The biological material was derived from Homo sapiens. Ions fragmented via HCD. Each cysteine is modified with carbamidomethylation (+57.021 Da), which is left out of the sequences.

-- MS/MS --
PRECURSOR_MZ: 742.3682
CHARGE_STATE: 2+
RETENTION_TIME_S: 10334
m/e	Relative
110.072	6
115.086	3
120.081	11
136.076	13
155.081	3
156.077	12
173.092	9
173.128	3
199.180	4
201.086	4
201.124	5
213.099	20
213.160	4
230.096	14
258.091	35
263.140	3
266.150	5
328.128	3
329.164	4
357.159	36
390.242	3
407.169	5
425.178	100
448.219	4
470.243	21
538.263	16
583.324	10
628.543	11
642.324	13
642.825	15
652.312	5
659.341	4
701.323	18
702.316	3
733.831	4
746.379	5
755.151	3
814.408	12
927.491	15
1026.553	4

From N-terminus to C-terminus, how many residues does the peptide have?
Residues: 13.

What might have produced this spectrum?
EAPCVLIYIPDGH
P(correct): 99%

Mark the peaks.
156.08 → y1
213.10 → y2
328.13 → y3
425.18 → y4
538.26 → y5
701.32 → y6
814.41 → y7
927.49 → y8
1026.55 → y9
642.32 → y11++
201.09 → b2
407.17 → y4-H2O
652.31 → b6-H2O
173.09 → a2
213.16 → internal-VL
230.10 → internal-PC-CO
258.09 → internal-PC
357.16 → internal-PCV
470.24 → internal-PCVL
583.32 → internal-PCVLI
110.07 → immonium H
136.08 → immonium Y
642.83 → y11++ M+1

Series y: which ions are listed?
y1, y2, y3, y4, y5, y6, y7, y8, y9 and y11.

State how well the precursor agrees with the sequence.
Since the calculated m/z is 742.3661, the error works out to +2.8 ppm.